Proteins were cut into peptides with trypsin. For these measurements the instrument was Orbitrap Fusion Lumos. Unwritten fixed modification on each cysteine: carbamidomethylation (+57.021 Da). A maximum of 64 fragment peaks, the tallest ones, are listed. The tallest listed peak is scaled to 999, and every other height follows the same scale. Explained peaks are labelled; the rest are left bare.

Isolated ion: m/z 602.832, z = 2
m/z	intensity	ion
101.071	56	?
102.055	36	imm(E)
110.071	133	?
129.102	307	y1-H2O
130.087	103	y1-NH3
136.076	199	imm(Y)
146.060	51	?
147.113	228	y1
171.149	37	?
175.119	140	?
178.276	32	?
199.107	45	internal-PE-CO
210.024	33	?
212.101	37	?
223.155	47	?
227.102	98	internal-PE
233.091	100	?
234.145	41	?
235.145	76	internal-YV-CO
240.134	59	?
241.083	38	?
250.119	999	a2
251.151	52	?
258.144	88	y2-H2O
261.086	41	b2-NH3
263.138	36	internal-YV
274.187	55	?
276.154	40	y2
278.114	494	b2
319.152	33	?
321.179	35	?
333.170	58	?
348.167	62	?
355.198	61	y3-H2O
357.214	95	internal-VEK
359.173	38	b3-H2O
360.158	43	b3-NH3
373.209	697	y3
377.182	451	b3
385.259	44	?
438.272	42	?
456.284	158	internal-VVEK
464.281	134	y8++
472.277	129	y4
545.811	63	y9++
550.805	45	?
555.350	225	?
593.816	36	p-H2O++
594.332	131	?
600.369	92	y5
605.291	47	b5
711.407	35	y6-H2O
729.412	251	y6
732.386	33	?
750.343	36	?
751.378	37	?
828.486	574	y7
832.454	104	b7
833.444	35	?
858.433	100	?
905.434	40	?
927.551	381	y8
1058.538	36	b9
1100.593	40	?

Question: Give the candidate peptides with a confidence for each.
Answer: NYVVEKVPEK 99%

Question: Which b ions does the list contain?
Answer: b2, b3, b5, b7 and b9.

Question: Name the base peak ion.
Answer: m/z 250.119 is identified as a2, representing the first 2 residues (NY), charge 1+, minus CO.